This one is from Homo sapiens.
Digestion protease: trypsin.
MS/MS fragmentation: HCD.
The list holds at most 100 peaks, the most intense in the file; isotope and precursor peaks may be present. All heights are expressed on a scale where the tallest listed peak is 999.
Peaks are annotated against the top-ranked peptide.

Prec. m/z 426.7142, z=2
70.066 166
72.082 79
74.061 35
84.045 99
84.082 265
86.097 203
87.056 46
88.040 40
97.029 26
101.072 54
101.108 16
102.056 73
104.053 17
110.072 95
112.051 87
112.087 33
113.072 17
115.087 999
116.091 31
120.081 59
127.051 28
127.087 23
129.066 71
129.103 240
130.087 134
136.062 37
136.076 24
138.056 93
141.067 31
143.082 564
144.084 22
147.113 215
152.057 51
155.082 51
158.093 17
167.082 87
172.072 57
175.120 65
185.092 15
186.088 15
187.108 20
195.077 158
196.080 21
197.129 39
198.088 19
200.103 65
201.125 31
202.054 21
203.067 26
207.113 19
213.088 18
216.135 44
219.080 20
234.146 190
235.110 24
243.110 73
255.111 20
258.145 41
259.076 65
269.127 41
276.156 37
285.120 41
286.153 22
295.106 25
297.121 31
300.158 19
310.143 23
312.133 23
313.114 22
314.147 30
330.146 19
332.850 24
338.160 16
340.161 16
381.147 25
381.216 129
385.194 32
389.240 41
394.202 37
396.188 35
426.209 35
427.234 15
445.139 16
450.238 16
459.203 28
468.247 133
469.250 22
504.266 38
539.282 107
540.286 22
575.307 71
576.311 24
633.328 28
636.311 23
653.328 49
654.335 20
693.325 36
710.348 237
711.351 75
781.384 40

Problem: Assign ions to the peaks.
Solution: y1 +K 147.113; y2 +S 234.146; y3 +F 381.216; y4 +S 468.247; y5 +A 539.282; y6 +N 653.328; y7 +G 710.348; y8 +A 781.384; b2 +AA 143.082; b3 +G 200.103; b4 +N 314.147; y1-H2O 129.103; y1-NH3 130.087; y2-H2O 216.135; y4-H2O 450.238; y7-NH3 693.325; b4-NH3 297.121; a2 115.087; a4 286.153; internal AG-CO 101.072; internal AG 129.066; internal NA-CO 158.093; internal GN 172.072; internal NA 186.088; internal SF-CO 207.113; internal SF 235.110; internal AGN 243.110; immonium K-NH3 84.082; immonium N 87.056; immonium K 101.108; immonium F 120.081; a2 13C 116.091; b2 13C 144.084; y4 13C 469.250; y5 13C 540.286; y6 13C 654.335; y7 13C 711.351

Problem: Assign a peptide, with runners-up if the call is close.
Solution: AAGNASFSK
Estimated confidence: 99%